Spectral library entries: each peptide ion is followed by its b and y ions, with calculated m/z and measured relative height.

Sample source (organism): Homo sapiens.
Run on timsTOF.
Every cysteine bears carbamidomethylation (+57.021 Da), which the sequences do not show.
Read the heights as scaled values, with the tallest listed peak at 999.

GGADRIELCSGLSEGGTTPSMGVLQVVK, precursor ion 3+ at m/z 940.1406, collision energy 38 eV
579.831 698 y(11)^2+
586.392 147 y(5)
723.338 668 b(14)^2+
780.360 624 b(16)^2+
812.426 294 b(8)
830.883 999 b(17)^2+
1057.607 962 y(10)
1067.481 661 b(22)^2+
1158.655 881 y(11)

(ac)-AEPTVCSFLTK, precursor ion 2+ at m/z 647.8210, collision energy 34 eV
243.098 353 b(2)
248.160 335 y(2)
361.245 283 y(3)
441.198 218 b(4)
508.313 376 y(4)
540.266 167 b(5)
595.345 730 y(5)
755.376 999 y(6)
787.329 51 b(7)
854.444 595 y(7)
955.492 748 y(8)
1052.545 725 y(9)

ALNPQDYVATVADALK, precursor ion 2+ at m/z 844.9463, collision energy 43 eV
260.197 735 y(2)
331.234 955 y(3)
396.224 940 b(4)
446.261 896 y(4)
517.298 925 y(5)
616.366 735 y(6)
639.310 426 b(6)
717.414 911 y(7)
788.451 999 y(8)
802.373 676 b(7)
887.520 470 y(9)
901.441 764 b(8)
972.479 500 b(9)
1050.583 162 y(10)
1390.721 353 y(13)

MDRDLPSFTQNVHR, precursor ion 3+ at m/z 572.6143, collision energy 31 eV
247.075 299 b(2)
312.178 775 y(2)
364.673 721 b(6)^2+
377.701 646 y(6)^2+
403.176 342 b(3)
411.246 411 y(3)
518.203 299 b(4)
525.289 903 y(4)
532.247 475 b(9)^2+
631.287 930 b(5)
653.348 604 y(5)
702.832 999 b(12)^2+
754.395 529 y(6)
792.898 331 y(13)^2+
815.372 379 b(7)
901.464 427 y(7)
962.440 160 b(8)
988.496 646 y(8)
1063.488 198 b(9)

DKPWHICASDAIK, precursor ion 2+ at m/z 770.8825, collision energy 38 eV
260.197 767 y(2)
604.330 440 y(6)
664.320 280 b(5)
764.361 999 y(7)
777.404 448 b(6)
877.445 607 y(8)
937.435 184 b(7)
1014.504 503 y(9)
1095.504 799 b(9)
1281.568 96 b(11)
1297.636 503 y(11)

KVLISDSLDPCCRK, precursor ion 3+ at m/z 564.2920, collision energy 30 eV
341.255 245 b(3)
360.668 428 y(5)^2+
418.181 632 y(6)^2+
454.339 277 b(4)
463.245 665 y(3)
575.753 245 y(9)^2+
619.269 803 y(10)^2+
623.275 241 y(4)
656.398 236 b(6)
675.811 404 y(11)^2+
720.328 999 y(5)
732.353 285 y(12)^2+
743.430 216 b(7)
781.887 334 y(13)^2+
835.355 253 y(6)
856.514 179 b(8)
948.439 510 y(7)
971.541 285 b(9)
1035.471 184 y(8)
1150.498 37 y(9)
1237.530 179 y(10)

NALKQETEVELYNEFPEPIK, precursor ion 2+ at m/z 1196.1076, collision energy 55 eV
357.250 437 y(3)
427.266 722 b(4)
555.325 285 b(5)
583.345 730 y(5)
684.367 504 b(6)
730.413 479 y(6)
785.415 999 b(7)
914.458 109 b(8)
1013.526 487 b(9)
1136.562 361 y(9)
1378.689 151 y(11)

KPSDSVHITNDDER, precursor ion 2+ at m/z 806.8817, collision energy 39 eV
304.162 924 y(2)
419.188 924 y(3)
614.314 861 b(6)
749.306 999 y(6)
751.373 562 b(7)
862.390 924 y(7)
999.449 250 y(8)
1079.548 487 b(10)
1194.575 749 b(11)
1309.602 325 b(12)
1484.661 325 y(13)

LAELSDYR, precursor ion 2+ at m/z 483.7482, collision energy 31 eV
314.171 205 b(3)
338.182 999 y(2)
427.255 185 b(4)
453.209 286 y(3)
540.241 354 y(4)
653.325 981 y(5)
782.368 926 y(6)
853.405 518 y(7)

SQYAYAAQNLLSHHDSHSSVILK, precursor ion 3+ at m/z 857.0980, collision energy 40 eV
216.098 441 b(2)
260.197 400 y(2)
379.161 999 b(3)
450.198 494 b(4)
613.262 623 b(5)
646.413 347 y(6)
673.844 881 y(12)^2+
684.299 364 b(6)
755.336 423 b(7)
786.928 694 y(14)^2+
870.504 212 y(8)
907.979 787 y(16)^2+
943.498 699 y(17)^2+
979.016 623 y(18)^2+
1060.548 552 y(19)^2+
1096.066 335 y(20)^2+
1177.598 394 y(21)^2+
1259.649 247 y(11)
1346.681 435 y(12)

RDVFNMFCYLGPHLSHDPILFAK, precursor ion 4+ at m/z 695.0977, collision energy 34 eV
382.181 609 b(6)^2+
478.302 307 y(4)
518.272 385 b(4)
591.386 151 y(5)
632.315 453 b(5)
639.354 728 y(11)^2+
687.880 421 y(12)^2+
688.439 494 y(6)
716.391 458 y(13)^2+
763.356 224 b(6)
772.933 510 y(14)^2+
803.466 999 y(7)
854.464 172 y(15)^2+
910.424 213 b(7)
934.480 234 y(16)^2+
940.525 416 y(8)
1008.014 520 y(17)^2+
1045.472 224 b(17)^2+
1070.455 562 b(8)
1073.534 500 y(18)^2+
1233.518 265 b(9)
1277.700 219 y(11)
1346.602 260 b(10)

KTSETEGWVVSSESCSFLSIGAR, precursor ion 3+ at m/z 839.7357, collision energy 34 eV
303.178 317 y(3)
416.262 482 y(4)
503.294 431 y(5)
505.758 403 y(9)^2+
509.746 999 b(9)^2+
547.272 98 b(5)
549.274 43 y(10)^2+
559.280 419 b(10)^2+
602.796 341 b(11)^2+
613.795 470 y(11)^2+
616.378 35 y(6)
676.315 380 b(6)
733.336 255 b(7)
750.362 39 y(14)^2+
763.446 161 y(7)
850.478 333 y(8)
919.416 239 b(8)
921.446 188 y(17)^2+
951.415 282 b(17)^2+
1007.957 266 b(18)^2+
1010.509 212 y(9)
1018.484 200 b(9)
1097.541 149 y(10)
1117.552 161 b(10)
1400.647 153 y(13)

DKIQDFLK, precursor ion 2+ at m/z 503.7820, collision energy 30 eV
260.197 712 y(2)
357.213 811 b(3)
407.265 999 y(3)
485.272 884 b(4)
522.292 442 y(4)
650.351 745 y(5)
747.367 688 b(6)
763.435 991 y(6)
860.451 475 b(7)